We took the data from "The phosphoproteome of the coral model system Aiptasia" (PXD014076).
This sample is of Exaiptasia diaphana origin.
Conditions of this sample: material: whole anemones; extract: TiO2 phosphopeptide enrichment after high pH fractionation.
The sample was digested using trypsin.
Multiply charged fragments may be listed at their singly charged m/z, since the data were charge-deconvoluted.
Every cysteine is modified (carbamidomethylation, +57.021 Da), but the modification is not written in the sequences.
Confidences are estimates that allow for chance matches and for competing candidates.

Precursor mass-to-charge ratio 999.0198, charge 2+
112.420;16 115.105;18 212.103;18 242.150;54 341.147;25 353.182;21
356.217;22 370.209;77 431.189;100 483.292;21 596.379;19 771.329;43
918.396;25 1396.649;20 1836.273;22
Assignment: IQQILLELQFPENPNNS
Posterior probability: 90%
Formula: C89H141N23O29; Mass error: -0.8 ppm; Order not shown by the fragments: I1-Q2, L6-Q9, P11-N13, P14-S17
Assignments:
112.420;16[?] 115.105;18[?] 212.103;18[internal NP] 242.150;54[b2] 341.147;25[internal PEN] 353.182;21[b3-NH3]
356.217;22[internal LLE] 370.209;77[b3] 431.189;100[y4] 483.292;21[b4] 596.379;19[b5] 771.329;43[y7]
918.396;25[y8] 1396.649;20[?] 1836.273;22[?]